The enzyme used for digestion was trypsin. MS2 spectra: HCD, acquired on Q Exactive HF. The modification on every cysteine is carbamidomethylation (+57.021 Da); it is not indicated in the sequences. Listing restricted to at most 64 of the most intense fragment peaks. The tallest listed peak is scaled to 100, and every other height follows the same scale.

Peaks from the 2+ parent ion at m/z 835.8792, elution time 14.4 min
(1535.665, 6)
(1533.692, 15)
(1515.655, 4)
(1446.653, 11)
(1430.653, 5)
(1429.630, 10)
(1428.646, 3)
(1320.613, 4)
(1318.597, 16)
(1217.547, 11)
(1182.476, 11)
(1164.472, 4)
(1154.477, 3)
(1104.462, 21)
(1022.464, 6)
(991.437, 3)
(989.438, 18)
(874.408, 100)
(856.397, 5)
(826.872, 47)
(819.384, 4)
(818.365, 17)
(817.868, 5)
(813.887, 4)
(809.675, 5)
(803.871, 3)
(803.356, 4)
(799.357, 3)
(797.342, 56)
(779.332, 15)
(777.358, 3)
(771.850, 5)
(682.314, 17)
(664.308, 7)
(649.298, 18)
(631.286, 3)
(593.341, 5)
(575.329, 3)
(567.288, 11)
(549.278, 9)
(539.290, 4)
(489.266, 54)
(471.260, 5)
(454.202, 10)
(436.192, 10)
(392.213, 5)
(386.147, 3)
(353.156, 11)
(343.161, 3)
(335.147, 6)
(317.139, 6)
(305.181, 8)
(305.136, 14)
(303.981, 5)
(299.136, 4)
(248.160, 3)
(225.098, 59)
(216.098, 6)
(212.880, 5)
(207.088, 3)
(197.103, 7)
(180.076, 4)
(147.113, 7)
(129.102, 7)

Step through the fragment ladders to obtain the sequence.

Charge 2+ and m/z 835.8792 put the neutral mass of the precursor at 1669.744 Da.

In the y series, reading runs from the C-terminus and begins at water plus a proton (19.018):
y1 147.113: +128.095 = K
y2 248.160: +101.047 = T
y3 305.181: +57.021 = G
y4 392.213: +87.032 = S
y5 489.266: +97.053 = P
y6 649.298: +160.032 = C(+57.02)
y7 777.358: +128.060 = Q
y8 874.408: +97.050 = P
y9 989.438: +115.030 = D
y10 1104.462: +115.024 = D
y11 1217.547: +113.085 = L/I
y12 1318.597: +101.050 = T
y13 1446.653: +128.056 = Q
y14 1533.692: +87.039 = S
The gap from the last y ion to the whole peptide (MH+) is 137.06, which corresponds to H

b series read N-terminus first; origin at a proton (1.007):
b2 225.098: +224.091 = possibly H + S
b3 353.156: +128.058 = Q
b4 454.202: +101.046 = T
b5 567.288: +113.086 = L/I
b6 682.314: +115.026 = D
b7 797.342: +115.028 = D
b 1182.476: +385.134 = a gap that this step does not resolve

This spectrum was matched to HSQTIDDPQCPSGTK, which has a computed mass of 1669.737 Da. The steps do not tell L from I, so the letters chosen there are not shown by the ladders.

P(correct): 0.99
Assigned peaks: 147.113 -> y1 | 248.160 -> y2 | 305.181 -> y3 | 392.213 -> y4 | 489.266 -> y5 | 649.298 -> y6 | 777.358 -> y7 | 874.408 -> y8 | 989.438 -> y9 | 1104.462 -> y10 | 1217.547 -> y11 | 1318.597 -> y12 | 1446.653 -> y13 | 1533.692 -> y14 | 225.098 -> b2 | 353.156 -> b3 | 454.202 -> b4 | 567.288 -> b5 | 682.314 -> b6 | 797.342 -> b7 | 1182.476 -> b10 | 129.102 -> y1-H2O | 471.260 -> y5-H2O | 631.286 -> y6-H2O | 856.397 -> y8-H2O | 1428.646 -> y13-H2O | 1429.630 -> y13-NH3 | 207.088 -> b2-H2O | 335.147 -> b3-H2O | 436.192 -> b4-H2O | 549.278 -> b5-H2O | 664.308 -> b6-H2O | 779.332 -> b7-H2O | 1164.472 -> b10-H2O | 197.103 -> a2 | 539.290 -> a5 | 826.872 -> p-H2O++ | 216.098 -> internal SQ | 343.161 -> internal PSGT | 386.147 -> internal PQC